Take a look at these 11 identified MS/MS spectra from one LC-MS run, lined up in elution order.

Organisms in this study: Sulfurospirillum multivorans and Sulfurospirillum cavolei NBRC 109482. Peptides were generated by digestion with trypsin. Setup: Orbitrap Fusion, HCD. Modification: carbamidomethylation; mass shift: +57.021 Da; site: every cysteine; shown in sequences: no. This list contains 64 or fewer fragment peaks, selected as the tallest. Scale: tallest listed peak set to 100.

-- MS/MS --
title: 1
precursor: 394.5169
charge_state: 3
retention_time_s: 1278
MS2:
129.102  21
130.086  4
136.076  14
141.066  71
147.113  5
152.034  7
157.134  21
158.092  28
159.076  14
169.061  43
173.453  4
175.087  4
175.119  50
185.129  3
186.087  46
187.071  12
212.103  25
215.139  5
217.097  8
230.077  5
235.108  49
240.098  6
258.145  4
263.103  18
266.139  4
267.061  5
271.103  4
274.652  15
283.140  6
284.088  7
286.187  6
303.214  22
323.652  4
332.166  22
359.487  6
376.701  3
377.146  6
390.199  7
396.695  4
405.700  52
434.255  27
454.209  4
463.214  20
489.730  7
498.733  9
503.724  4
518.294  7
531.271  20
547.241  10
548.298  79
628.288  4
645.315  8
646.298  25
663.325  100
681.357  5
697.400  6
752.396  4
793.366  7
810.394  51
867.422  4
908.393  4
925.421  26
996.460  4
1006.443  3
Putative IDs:
1) ANADFDNMKR 99%
PTMs: none
Elemental formula: C48H76N16O17S
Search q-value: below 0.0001
Protein: Protein GrpE (grpE, A0AA86DZU0)
Residues: 56-65
Peak identities: [(158.09, "a_2"), (159.08, "int(AD-CO)"), (169.06, "b_2-NH3"), (175.12, "y_1"), (186.09, "b_2"), (187.07, "int(AD)"), (230.08, "int(DN)"), (235.11, "int(DF-CO)"), (240.10, "b_3-NH3"), (263.10, "int(DF)"), (266.14, "y_4-NH3++"), (274.65, "y_4++"), (286.19, "y_2-NH3"), (303.21, "y_2"), (323.65, "y_5-NH3++"), (332.17, "y_5++"), (377.15, "int(FDN)"), (396.70, "y_6-H2O++"), (405.70, "y_6++"), (434.26, "y_3"), (454.21, "y_7-H2O++"), (463.21, "y_7++"), (489.73, "y_8-H2O++"), (498.73, "y_8++"), (531.27, "y_4-NH3"), (547.24, "y_9-NH3++"), (548.30, "y_4"), (645.32, "y_5-H2O"), (646.30, "y_5-NH3"), (663.33, "y_5"), (793.37, "y_6-NH3"), (810.39, "y_6"), (908.39, "y_7-NH3"), (925.42, "y_7"), (996.46, "y_8")]
Likely also present: ALEDAYKNEK, 3+, precursor 394.20. Ions: y_1 147.11, b_2 185.13, y_3 390.20, y_4 518.29, y_5 681.36, y_6 752.40, y_7 867.42

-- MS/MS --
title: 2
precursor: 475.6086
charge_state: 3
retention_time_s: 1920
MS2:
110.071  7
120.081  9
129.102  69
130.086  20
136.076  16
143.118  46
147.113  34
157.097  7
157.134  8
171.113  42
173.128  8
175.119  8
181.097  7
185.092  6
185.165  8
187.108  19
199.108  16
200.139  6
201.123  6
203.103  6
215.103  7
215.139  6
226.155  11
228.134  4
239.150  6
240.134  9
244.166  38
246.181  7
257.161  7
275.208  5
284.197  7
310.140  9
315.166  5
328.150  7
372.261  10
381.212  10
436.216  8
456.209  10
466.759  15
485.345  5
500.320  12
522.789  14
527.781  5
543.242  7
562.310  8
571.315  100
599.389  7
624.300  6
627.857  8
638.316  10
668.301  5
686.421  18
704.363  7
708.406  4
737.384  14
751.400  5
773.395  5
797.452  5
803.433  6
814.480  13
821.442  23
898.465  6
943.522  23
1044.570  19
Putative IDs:
1) GLIPTEQSVQKPK 99%
PTMs: none
Elemental formula: C63H109N17O20
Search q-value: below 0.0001
Protein: Two-component regulator (SMUL_1966, A0AA86AM48)
Residues: 121-133
Peak identities: [(129.10, "y_1-H2O"), (130.09, "y_1-NH3"), (143.12, "a_2"), (147.11, "y_1"), (171.11, "b_2"), (181.10, "int(PT-H2O)"), (187.11, "int(SV)"), (199.11, "int(PT)"), (200.14, "int(VQ-CO)"), (226.16, "y_2-H2O"), (228.13, "int(VQ)"), (244.17, "y_2"), (257.16, "int(QK)"), (284.20, "b_3"), (310.14, "int(PTE-H2O)"), (315.17, "int(QSV)"), (328.15, "int(PTE)"), (372.26, "y_3"), (381.21, "y_10+++"), (456.21, "int(PTEQ)"), (500.32, "y_4"), (522.79, "y_9++"), (543.24, "int(PTEQS)"), (562.31, "y_10-H2O++"), (571.32, "y_10++"), (599.39, "y_5"), (627.86, "y_11++"), (686.42, "y_6"), (797.45, "y_7-NH3"), (814.48, "y_7"), (943.52, "y_8"), (1044.57, "y_9")]

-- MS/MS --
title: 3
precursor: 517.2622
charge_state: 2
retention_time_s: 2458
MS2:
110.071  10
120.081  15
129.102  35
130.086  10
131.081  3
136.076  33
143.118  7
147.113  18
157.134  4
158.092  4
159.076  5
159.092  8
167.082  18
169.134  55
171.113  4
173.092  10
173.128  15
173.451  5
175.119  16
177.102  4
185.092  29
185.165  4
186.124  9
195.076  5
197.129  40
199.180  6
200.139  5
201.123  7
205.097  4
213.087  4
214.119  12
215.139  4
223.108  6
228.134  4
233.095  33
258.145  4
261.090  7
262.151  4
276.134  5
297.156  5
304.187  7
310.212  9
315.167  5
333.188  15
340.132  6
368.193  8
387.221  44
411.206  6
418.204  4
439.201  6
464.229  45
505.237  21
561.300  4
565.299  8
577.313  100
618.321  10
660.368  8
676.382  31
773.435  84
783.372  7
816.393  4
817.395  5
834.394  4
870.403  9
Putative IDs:
1) EMPVIMASR 99%
PTMs: none
Elemental formula: C43H76N12O13S2
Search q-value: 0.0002
Peak identities: [(131.08, "int(AS-CO)"), (158.09, "y_1-NH3"), (159.08, "int(AS)"), (169.13, "int(PV-CO)"), (175.12, "y_1"), (197.13, "int(PV)"), (233.10, "a_2"), (261.09, "b_2"), (262.15, "y_2"), (310.21, "int(PVI)"), (333.19, "y_3"), (340.13, "b_3-H2O"), (387.22, "y_7++"), (439.20, "b_4-H2O"), (464.23, "y_4"), (577.31, "y_5"), (676.38, "y_6"), (773.44, "y_7")]

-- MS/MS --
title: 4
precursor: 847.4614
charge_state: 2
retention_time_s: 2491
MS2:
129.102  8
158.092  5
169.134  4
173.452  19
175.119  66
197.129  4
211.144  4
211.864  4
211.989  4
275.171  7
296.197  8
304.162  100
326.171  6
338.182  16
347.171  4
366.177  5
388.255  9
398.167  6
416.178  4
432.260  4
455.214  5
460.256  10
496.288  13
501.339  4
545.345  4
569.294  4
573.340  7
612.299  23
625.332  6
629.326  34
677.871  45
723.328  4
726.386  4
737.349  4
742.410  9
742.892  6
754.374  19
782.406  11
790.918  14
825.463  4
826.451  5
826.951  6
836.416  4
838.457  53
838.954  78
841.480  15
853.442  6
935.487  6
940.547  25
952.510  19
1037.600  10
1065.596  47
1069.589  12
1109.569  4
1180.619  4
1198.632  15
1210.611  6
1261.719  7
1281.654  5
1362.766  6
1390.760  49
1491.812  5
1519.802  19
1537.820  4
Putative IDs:
1) IPEREEVVIPVEER 99%
PTMs: none
Elemental formula: C74H124N20O25
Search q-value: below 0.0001
Protein: Small ribosomal subunit protein uS4 (rpsD, A0AA86E0M6)
Residues: 187-200
Peak identities: [(158.09, "y_1-NH3"), (169.13, "int(PV-CO)"), (175.12, "y_1"), (197.13, "int(PV)"), (211.14, "b_2"), (304.16, "y_2"), (326.17, "int(PVE)"), (416.18, "y_3-NH3"), (455.21, "int(PVEE)"), (496.29, "b_4"), (612.30, "y_5-NH3"), (625.33, "b_5"), (629.33, "y_5"), (677.87, "y_11++"), (737.35, "b_6-NH3"), (742.41, "y_6"), (754.37, "b_6"), (782.41, "y_13-NH3++"), (790.92, "y_13++"), (836.42, "b_7-NH3"), (838.46, "parent-H2O++"), (838.95, "parent-NH3++"), (841.48, "y_7"), (853.44, "b_7"), (935.49, "b_8-NH3"), (940.55, "y_8"), (952.51, "b_8"), (1037.60, "a_9"), (1065.60, "b_9"), (1069.59, "y_9"), (1180.62, "y_10-H2O"), (1198.63, "y_10"), (1261.72, "b_11"), (1362.77, "a_12"), (1390.76, "b_12"), (1491.81, "a_13"), (1519.80, "b_13")]

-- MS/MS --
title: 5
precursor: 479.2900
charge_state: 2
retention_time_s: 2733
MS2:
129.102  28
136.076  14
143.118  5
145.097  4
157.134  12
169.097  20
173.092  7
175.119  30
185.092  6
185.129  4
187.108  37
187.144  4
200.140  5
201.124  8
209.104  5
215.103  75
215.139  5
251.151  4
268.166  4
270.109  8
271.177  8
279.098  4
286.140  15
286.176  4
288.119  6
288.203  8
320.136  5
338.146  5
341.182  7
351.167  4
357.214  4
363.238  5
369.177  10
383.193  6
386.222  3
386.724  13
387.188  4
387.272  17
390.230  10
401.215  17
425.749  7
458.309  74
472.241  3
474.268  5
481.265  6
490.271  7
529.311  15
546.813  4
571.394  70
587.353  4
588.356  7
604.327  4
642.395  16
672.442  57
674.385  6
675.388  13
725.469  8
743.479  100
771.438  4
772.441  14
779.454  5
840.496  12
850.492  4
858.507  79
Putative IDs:
1) VDATLAVLR 99%
PTMs: none
Elemental formula: C42H76N12O13
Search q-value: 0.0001
Protein: Lon protease (lon, A0AA86AM78)
Residues: 128-136
Peak identities: [(145.10, "int(AT-CO)"), (157.13, "int(LA-CO)"), (173.09, "int(AT)"), (175.12, "y_1"), (185.13, "int(LA)"), (187.11, "a_2"), (187.14, "int(TL-CO)"), (215.10, "b_2"), (215.14, "int(TL)"), (268.17, "int(ATL-H2O)"), (270.11, "int(DAT-H2O)"), (271.18, "y_2-NH3"), (286.14, "b_3"), (286.18, "int(ATL)"), (288.12, "int(DAT)"), (288.20, "y_2"), (357.21, "int(ATLA)"), (363.24, "y_7-H2O++"), (369.18, "b_4-H2O"), (387.19, "b_4"), (387.27, "y_3"), (458.31, "y_4"), (571.39, "y_5"), (672.44, "y_6"), (725.47, "y_7-H2O"), (743.48, "y_7"), (840.50, "y_8-H2O"), (858.51, "y_8")]

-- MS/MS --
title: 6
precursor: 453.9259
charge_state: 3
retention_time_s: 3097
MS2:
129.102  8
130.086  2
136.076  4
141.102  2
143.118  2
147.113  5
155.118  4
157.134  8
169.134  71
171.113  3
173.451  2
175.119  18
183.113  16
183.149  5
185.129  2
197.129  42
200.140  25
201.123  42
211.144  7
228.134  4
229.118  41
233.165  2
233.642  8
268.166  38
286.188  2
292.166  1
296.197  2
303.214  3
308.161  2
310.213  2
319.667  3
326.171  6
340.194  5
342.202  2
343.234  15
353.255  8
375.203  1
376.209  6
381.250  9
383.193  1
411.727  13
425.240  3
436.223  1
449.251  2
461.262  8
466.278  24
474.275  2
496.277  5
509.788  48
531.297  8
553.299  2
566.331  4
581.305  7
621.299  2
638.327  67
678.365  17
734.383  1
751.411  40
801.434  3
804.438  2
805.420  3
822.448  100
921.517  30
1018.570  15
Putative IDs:
1) IDLPVAIGDYKR 99%
PTMs: none
Elemental formula: C62H102N16O18
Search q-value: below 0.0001
Protein: Chemotaxis phosphatase CheX-like domain-containing protein (SMUL_0672, A0AA86AK00)
Residues: 43-54
Peak identities: [(136.08, "immonium Y"), (143.12, "int(VA-CO)"), (157.13, "int(AI-CO)"), (169.13, "int(PV-CO)"), (171.11, "int(VA)"), (175.12, "y_1"), (183.15, "int(LP-CO)"), (185.13, "int(AI)"), (197.13, "int(PV)"), (201.12, "a_2"), (211.14, "int(LP)"), (229.12, "b_2"), (233.64, "y_3++"), (268.17, "int(PVA)"), (286.19, "y_2-NH3"), (292.17, "int(YK)"), (303.21, "y_2"), (310.21, "int(LPV)"), (319.67, "y_5++"), (326.17, "int(DLP)"), (340.19, "y_9+++"), (342.20, "b_3"), (376.21, "y_6++"), (381.25, "int(LPVA)"), (411.73, "y_7++"), (425.24, "int(DLPV)"), (449.25, "y_3-NH3"), (461.26, "y_8++"), (466.28, "y_3"), (509.79, "y_9++"), (553.30, "int(PVAIGD)"), (566.33, "y_10++"), (581.31, "y_4"), (621.30, "y_5-NH3"), (638.33, "y_5"), (734.38, "y_6-NH3"), (751.41, "y_6"), (804.44, "y_7-H2O"), (805.42, "y_7-NH3"), (822.45, "y_7"), (921.52, "y_8"), (1018.57, "y_9")]
Likely also present: NLFGMPVK, 2+, precursor 453.25. Ions: y_1 147.11, b_2 228.13, y_3 343.23, b_3 375.20, y_4 474.28, y_5 531.30, y_6 678.37

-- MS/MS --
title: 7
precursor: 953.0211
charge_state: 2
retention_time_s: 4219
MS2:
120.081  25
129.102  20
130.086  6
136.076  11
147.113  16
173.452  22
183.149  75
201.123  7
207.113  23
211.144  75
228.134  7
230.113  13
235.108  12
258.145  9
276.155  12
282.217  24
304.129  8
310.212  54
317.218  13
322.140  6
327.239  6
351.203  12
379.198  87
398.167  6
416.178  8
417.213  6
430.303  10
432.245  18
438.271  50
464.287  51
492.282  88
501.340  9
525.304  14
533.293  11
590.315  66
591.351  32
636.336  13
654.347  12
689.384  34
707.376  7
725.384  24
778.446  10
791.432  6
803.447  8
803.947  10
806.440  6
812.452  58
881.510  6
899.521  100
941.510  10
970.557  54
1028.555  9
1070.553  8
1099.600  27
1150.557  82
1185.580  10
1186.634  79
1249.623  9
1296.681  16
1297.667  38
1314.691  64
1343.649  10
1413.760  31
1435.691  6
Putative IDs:
1) [Gln->pyro-Glu]-QAVPLVQSEAPIVGTGVEK 99%
PTMs: cyclisation to pyroglutamate on the N-terminus
Elemental formula: C85H141N21O28
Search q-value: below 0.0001
Protein: DNA-directed RNA polymerase subunit beta (rpoB, A0AA86AJL6)
Residues: 705-723
Peak identities: [(129.10, "y_1-H2O"), (130.09, "y_1-NH3"), (147.11, "y_1"), (183.15, "int(PL-CO)"), (211.14, "int(PL)"), (228.13, "int(VQ)"), (258.15, "y_2-H2O"), (276.16, "y_2"), (310.21, "int(VPL)"), (351.20, "a_4"), (379.20, "b_4"), (416.18, "int(QSEA)"), (432.25, "y_4"), (438.27, "int(PLVQ)"), (464.29, "a_5"), (492.28, "b_5"), (525.30, "int(PLVQS)"), (533.29, "y_5"), (590.32, "y_6"), (591.35, "b_6"), (654.35, "int(PLVQSE)"), (689.38, "y_7"), (803.45, "y_16-H2O++"), (803.95, "y_16-H2O++ iso1"), (806.44, "b_8"), (812.45, "y_16++"), (881.51, "y_9-H2O"), (899.52, "y_9"), (970.56, "y_10"), (1099.60, "y_11"), (1186.63, "y_12"), (1296.68, "y_13-H2O"), (1297.67, "y_13-NH3"), (1314.69, "y_13"), (1413.76, "y_14")]
Likely also present: SFSIKVEGNCDEFGTDEYNYALGLK, 3+, precursor 952.77. Ions: b_2 235.11, y_3 317.22, b_3 322.14, y_4 430.30, y_5 501.34, y_7 778.45, b_7 791.43, y_8 941.51, y_9 1070.55, y_10 1185.58, y_12 1343.65

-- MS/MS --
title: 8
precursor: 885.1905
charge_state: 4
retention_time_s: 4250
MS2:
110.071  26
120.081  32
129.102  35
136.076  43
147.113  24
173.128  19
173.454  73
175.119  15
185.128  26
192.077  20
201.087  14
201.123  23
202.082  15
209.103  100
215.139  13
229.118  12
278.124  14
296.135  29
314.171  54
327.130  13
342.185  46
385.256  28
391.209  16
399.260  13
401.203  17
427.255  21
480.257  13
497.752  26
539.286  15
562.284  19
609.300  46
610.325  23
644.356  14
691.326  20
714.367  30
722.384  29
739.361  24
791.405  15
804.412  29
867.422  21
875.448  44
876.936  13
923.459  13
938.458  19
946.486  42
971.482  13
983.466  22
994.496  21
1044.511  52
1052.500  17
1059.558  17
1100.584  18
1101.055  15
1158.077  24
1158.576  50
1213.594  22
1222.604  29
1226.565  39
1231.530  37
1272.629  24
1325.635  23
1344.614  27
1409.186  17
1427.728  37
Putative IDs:
1) AHSIAEISNATQNIFEHVHLVSSNAQEASSFAK 99%
PTMs: none
Elemental formula: C153H237N45O52
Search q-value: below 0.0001
Protein: Methyl-accepting chemotaxis protein (SMUL_0097, A0AA86DY75)
Residues: 141-173
Peak identities: [(110.07, "immonium H"), (120.08, "immonium F"), (129.10, "y_1-H2O"), (147.11, "y_1"), (185.13, "int(IA)"), (201.09, "int(AE)"), (201.12, "y_2-NH3"), (202.08, "int(SN)"), (209.10, "b_2"), (278.12, "b_3-H2O"), (296.14, "b_3"), (314.17, "int(IAE)"), (391.21, "b_4-H2O"), (401.20, "int(SIAE)"), (427.26, "int(IAEI)"), (480.26, "b_5"), (497.75, "b_10++"), (539.29, "y_5"), (609.30, "b_6"), (610.33, "y_6"), (722.38, "b_7"), (739.36, "y_7"), (791.41, "b_8-H2O"), (867.42, "y_8"), (923.46, "b_9"), (938.46, "y_9"), (994.50, "b_10"), (1044.51, "y_19++"), (1052.50, "y_10"), (1101.06, "y_20++"), (1158.08, "y_21++"), (1158.58, "y_21++ iso1"), (1213.59, "y_22-NH3++"), (1226.57, "y_12"), (1272.63, "y_23++"), (1325.64, "y_13")]
Likely also present: SKGFGFVEMPNDSEALAAIEATNEK, 3+, precursor 885.76. Ions: y_5 562.28, y_6 691.33, y_7 804.41, y_8 875.45, y_9 946.49, b_9 983.47

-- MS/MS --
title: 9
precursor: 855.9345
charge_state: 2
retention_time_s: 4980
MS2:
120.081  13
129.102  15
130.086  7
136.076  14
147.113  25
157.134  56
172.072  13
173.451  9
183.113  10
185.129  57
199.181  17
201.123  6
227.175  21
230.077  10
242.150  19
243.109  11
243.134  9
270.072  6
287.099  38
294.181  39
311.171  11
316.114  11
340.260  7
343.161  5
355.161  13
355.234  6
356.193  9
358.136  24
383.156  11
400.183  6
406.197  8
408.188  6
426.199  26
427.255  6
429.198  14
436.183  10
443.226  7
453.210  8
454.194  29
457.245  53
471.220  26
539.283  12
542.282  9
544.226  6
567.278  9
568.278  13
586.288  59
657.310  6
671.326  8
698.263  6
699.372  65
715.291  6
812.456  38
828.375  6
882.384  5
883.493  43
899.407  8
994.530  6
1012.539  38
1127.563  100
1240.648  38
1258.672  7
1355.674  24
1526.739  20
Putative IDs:
1) LAGNDLDEAIIEYFK 99%
PTMs: none
Elemental formula: C78H119N17O26
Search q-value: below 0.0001
Protein: Cell shape-determining protein MreB (mreB2, A0AA86AP75)
Residues: 181-195
Peak identities: [(120.08, "immonium F"), (129.10, "y_1-H2O"), (130.09, "y_1-NH3"), (136.08, "immonium Y"), (147.11, "y_1"), (157.13, "a_2"), (172.07, "int(GN)"), (185.13, "b_2"), (199.18, "int(II-CO)"), (227.18, "int(II)"), (230.08, "int(ND)"), (242.15, "b_3"), (243.11, "int(AGN)"), (243.13, "int(IE)"), (287.10, "int(GND)"), (294.18, "y_2"), (316.11, "int(DEA)"), (343.16, "int(NDL)"), (356.19, "b_4"), (358.14, "int(AGND)"), (400.18, "int(GNDL)"), (406.20, "int(IEY)"), (427.26, "int(EAII)"), (429.20, "int(LDEA)"), (443.23, "a_5"), (453.21, "b_5-H2O"), (454.19, "b_5-NH3"), (457.25, "y_3"), (471.22, "b_5"), (567.28, "b_6-NH3"), (568.28, "y_4-H2O"), (586.29, "y_4"), (699.37, "y_5"), (812.46, "y_6"), (828.38, "b_8"), (882.38, "b_9-NH3"), (883.49, "y_7"), (899.41, "b_9"), (994.53, "y_8-H2O"), (1012.54, "y_8"), (1127.56, "y_9"), (1240.65, "y_10"), (1355.67, "y_11"), (1526.74, "y_13")]

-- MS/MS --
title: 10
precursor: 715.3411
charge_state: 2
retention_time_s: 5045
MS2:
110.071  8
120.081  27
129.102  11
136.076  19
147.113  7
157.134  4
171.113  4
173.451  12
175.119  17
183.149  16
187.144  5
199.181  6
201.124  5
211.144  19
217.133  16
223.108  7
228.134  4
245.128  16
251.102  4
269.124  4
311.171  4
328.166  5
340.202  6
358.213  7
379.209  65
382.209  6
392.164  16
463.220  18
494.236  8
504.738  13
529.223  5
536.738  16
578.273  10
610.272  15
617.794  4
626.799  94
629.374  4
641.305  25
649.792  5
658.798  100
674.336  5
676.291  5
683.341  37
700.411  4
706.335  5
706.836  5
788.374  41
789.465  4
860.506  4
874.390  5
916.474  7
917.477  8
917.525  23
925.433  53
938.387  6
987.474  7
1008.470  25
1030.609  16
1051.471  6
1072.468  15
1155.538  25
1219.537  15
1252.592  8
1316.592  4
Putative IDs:
1) IPFM[Oxidation]HFFDGFR 99%
PTMs: oxidation on M4
Elemental formula: C70H92N16O15S
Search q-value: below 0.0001
Protein: Pyruvate-ferredoxin/flavodoxin oxidoreductase (por, A0AA86AQI5)
Residues: 165-175
Peak identities: [(110.07, "immonium H"), (120.08, "immonium F"), (175.12, "y_1"), (183.15, "a_2"), (211.14, "b_2"), (217.13, "int(PF-CO)"), (245.13, "int(PF)"), (340.20, "b_3-H2O"), (358.21, "b_3"), (379.21, "y_3"), (392.16, "int(PFM[Oxidation])"), (463.22, "y_7++"), (494.24, "y_4"), (504.74, "y_8-CH4SO++"), (529.22, "int(PFM[Oxidation]H)"), (536.74, "y_8++"), (578.27, "y_9-CH4SO++"), (610.27, "y_9++"), (626.80, "y_10-CH4SO++"), (641.31, "y_5"), (649.79, "y_10-H2O++"), (658.80, "y_10++"), (676.29, "int(PFM[Oxidation]HF)"), (683.34, "parent-CH4SO++"), (706.34, "parent-H2O++"), (706.84, "parent-H2O++ iso1"), (788.37, "y_6"), (925.43, "y_7"), (987.47, "b_8-CH4SO"), (1008.47, "y_8-CH4SO"), (1051.47, "b_8"), (1072.47, "y_8"), (1155.54, "y_9-CH4SO"), (1219.54, "y_9"), (1252.59, "y_10-CH4SO"), (1316.59, "y_10")]

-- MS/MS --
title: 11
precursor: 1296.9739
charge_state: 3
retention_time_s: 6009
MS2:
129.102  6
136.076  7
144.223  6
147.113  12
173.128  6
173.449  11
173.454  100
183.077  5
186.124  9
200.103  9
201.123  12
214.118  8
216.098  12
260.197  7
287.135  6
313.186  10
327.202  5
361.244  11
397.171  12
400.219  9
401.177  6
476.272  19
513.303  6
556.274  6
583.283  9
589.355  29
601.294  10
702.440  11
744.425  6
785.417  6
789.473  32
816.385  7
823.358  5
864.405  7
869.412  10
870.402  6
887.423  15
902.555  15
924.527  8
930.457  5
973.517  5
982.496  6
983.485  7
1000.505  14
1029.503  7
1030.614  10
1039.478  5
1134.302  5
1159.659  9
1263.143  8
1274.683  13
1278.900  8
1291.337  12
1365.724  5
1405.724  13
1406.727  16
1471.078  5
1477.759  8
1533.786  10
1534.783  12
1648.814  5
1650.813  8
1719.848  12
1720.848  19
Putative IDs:
1) SQANSLSQAISNANDGVSIAQIADGAMDEQISILDTIK 99%
PTMs: none
Elemental formula: C161H270N46O63S
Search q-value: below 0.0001
Protein: Flagellin (SMUL_3194, A0AA86AP01)
Residues: 56-93
Peak identities: [(129.10, "y_1-H2O"), (147.11, "y_1"), (173.13, "int(SL-CO)"), (200.10, "int(QA)"), (201.12, "int(SL)"), (216.10, "b_2"), (260.20, "y_2"), (287.14, "b_3"), (313.19, "int(QAI)"), (361.24, "y_3"), (400.22, "int(LSQA)"), (401.18, "b_4"), (476.27, "y_4"), (583.28, "b_6-H2O"), (589.36, "y_5"), (601.29, "b_6"), (702.44, "y_6"), (789.47, "y_7"), (816.39, "b_8"), (869.41, "b_9-H2O"), (870.40, "b_9-NH3"), (887.42, "b_9"), (902.56, "y_8"), (982.50, "b_10-H2O"), (983.49, "b_10-NH3"), (1000.51, "b_10"), (1030.61, "y_9"), (1159.66, "y_10"), (1274.68, "y_11"), (1405.72, "y_12"), (1406.73, "y_12 iso1"), (1533.79, "y_14"), (1534.78, "y_14 iso1"), (1648.81, "y_15"), (1719.85, "y_16"), (1720.85, "y_16 iso1")]